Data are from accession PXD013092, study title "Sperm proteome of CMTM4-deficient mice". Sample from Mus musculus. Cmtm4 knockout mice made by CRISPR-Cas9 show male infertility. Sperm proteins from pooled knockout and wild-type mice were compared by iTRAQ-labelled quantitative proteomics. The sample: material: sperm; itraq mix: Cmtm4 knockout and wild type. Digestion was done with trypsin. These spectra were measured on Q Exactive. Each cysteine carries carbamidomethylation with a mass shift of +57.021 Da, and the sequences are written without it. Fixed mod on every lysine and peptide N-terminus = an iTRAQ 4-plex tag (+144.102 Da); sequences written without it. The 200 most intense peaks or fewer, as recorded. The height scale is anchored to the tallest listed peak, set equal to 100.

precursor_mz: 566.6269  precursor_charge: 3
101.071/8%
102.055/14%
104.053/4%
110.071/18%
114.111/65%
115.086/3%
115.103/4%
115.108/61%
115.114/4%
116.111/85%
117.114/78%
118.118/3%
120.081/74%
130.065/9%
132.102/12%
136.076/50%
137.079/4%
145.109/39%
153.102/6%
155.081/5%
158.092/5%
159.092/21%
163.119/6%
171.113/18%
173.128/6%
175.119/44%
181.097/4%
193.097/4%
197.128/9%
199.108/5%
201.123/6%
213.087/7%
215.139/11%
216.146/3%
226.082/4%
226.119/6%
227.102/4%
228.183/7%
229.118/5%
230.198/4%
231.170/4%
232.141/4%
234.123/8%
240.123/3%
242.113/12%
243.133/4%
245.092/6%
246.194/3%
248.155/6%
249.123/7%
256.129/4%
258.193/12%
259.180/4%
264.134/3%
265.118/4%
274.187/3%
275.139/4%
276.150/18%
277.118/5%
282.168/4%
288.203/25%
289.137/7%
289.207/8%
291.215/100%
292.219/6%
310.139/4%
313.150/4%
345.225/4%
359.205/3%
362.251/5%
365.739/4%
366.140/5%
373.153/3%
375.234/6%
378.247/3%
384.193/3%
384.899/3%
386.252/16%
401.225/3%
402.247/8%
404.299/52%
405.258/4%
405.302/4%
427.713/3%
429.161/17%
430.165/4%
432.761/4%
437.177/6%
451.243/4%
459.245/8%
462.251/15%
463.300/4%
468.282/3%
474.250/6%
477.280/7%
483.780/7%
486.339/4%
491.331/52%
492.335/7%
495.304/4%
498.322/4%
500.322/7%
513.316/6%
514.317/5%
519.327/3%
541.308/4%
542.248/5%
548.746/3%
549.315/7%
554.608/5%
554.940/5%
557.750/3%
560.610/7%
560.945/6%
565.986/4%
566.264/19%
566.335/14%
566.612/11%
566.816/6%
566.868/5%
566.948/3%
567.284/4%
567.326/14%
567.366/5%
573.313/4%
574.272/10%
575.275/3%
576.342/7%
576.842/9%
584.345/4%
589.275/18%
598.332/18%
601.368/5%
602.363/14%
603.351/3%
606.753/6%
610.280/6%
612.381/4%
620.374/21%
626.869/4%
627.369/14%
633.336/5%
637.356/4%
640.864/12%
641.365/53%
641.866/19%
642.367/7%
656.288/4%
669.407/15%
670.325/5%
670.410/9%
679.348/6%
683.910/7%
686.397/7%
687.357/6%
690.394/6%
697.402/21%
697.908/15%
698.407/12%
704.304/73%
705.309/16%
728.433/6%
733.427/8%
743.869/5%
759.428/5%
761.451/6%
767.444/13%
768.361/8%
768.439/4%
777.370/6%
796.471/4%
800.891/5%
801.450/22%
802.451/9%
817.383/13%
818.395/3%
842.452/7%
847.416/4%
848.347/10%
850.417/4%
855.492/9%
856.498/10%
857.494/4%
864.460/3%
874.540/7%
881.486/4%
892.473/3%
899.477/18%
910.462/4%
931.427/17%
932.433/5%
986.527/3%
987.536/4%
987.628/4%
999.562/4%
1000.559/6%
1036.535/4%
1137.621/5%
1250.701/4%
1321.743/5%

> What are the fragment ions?
m/z 291.215: y1
m/z 404.299: y2
m/z 491.331: y3
m/z 620.374: y4
m/z 767.444: y5
m/z 881.486: y6
m/z 276.150: b1
m/z 474.250: b3
m/z 589.275: b4
m/z 704.304: b5
m/z 817.383: b6
m/z 931.427: b7
m/z 274.187: y1-17
m/z 602.363: y4-18
m/z 603.351: y4-17
m/z 864.460: y6-17
m/z 248.155: a1
m/z 429.161: internal PTDD
m/z 542.248: internal PTDDI
m/z 656.288: internal PTDDIN
m/z 102.055: E immonium
m/z 104.053: M immonium
m/z 120.081: F immonium
m/z 145.109: tag ion
m/z 114.111: tag reporter
m/z 115.103: tag reporter
m/z 115.108: tag reporter
m/z 115.114: tag reporter
m/z 116.111: tag reporter
m/z 117.114: tag reporter
m/z 118.118: tag reporter isotope
m/z 292.219: y1 isotope
m/z 405.302: y2 isotope
m/z 430.165: internal PTDD isotope
m/z 492.335: y3 isotope
m/z 705.309: b5 isotope
m/z 932.433: b7 isotope

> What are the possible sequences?
MPTDDINFESLK - high

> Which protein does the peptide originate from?
Protein disulfide-isomerase-like protein of the testis (Pdilt, Q9DAN1), residues 346 to 357.

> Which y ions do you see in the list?
y1, y2, y3, y4, y5 and y6.

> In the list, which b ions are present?
b1, b3, b4, b5, b6 and b7.